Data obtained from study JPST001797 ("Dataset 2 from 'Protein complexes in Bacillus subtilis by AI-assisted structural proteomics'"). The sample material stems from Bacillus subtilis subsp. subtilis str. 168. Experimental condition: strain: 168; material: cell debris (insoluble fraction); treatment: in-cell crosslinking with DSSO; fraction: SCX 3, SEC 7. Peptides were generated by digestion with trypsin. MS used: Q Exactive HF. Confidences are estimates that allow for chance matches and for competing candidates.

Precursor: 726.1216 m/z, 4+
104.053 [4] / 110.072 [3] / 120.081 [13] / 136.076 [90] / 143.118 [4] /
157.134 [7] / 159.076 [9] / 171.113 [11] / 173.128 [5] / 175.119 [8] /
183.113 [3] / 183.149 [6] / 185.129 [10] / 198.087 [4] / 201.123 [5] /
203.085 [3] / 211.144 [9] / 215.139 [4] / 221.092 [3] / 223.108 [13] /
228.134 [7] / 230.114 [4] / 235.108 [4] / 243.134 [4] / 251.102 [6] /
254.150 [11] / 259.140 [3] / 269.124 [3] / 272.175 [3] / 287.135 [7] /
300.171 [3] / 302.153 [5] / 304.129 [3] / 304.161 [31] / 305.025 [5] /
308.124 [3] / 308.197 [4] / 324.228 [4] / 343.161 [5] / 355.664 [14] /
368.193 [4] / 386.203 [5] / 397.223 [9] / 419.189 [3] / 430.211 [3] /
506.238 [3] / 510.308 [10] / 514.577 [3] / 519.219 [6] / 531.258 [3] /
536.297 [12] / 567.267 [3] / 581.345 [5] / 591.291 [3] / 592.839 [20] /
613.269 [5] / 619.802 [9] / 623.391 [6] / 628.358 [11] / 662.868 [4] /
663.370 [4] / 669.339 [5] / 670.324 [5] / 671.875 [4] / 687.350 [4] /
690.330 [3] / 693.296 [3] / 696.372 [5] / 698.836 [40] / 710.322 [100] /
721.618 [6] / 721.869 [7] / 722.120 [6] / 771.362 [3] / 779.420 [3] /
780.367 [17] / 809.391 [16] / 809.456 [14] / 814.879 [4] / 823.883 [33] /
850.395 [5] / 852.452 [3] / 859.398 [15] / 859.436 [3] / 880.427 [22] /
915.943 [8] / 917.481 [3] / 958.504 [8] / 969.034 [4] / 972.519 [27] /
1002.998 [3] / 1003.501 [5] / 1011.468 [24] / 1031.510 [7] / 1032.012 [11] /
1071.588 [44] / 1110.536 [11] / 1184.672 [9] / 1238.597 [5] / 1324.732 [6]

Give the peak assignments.
175.119 [y1 +R]; 304.161 [y2 +E]; 419.189 [y3 +D]; 613.269 [y5 +GH]; 710.322 [y6 +P]; 355.664 [y6++]; 809.391 [y7 +V]; 880.427 [y8 +A]; 1011.468 [y9 +M]; 506.238 [y9++]; 1110.536 [y10 +V]; 591.291 [y11++ +A]; 1238.597 [y12 +G]; 619.802 [y12++]; 670.324 [y13++ +T]; 698.836 [y14++ +G]; 780.367 [y15++ +Y]; 823.883 [y16++ +S]; 859.398 [y17++ +A]; 915.943 [y18++ +L]; 211.144 [b2 +LP]; 324.228 [b3 +I]; 510.308 [b4 +W]; 623.391 [b5 +I]; 809.456 [b7 +AD]; 972.519 [b8 +Y]; 1071.588 [b9 +V]; 1184.672 [b10 +L]; 287.135 [y2-NH3]; 693.296 [y6-NH3]; 771.362 [y15-H2O++]; 814.879 [y16-H2O++]; 850.395 [y17-H2O++]; 1324.732 [b12-H2O]; 183.149 [a2]; 721.618 [precursor-H2O++++]; 721.869 [precursor-NH3++++]; 143.118 [internal AV-CO]; 157.134 [internal IA-CO]; 159.076 [internal AS]; 171.113 [internal AV]; 185.129 [internal IA]; 203.085 [internal MA]; 221.092 [internal YG]; 223.108 [internal SY-CO]; 228.134 [internal GAV]; 230.114 [internal TGA]; 251.102 [internal SY]; 254.150 [internal VPG]; 272.175 [internal IW-CO]; 300.171 [internal IW]; 302.153 [internal AVM]; 308.124 [internal SYG]; 397.223 [internal PIW]; 581.345 [internal PIWIA]; 696.372 [internal PIWIAD]; 104.053 [Imm-M]; 110.072 [Imm-H]; 136.076 [Imm-Y]; 722.120 [precursor-NH3++++ M+1]

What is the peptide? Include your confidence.
LPIWIADYVLASYGTGAVMAVPGHDER
Probability: 0.98

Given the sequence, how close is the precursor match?
Calculation gives m/z 726.1206, hence an error of +1.4 ppm.

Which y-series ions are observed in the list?
y1, y2, y3, y5, y6, y7, y8, y9, y10, y11, y12, y13, y14, y15, y16, y17 and y18.

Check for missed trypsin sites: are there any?
No, none.

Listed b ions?
b2, b3, b4, b5, b7, b8, b9 and b10.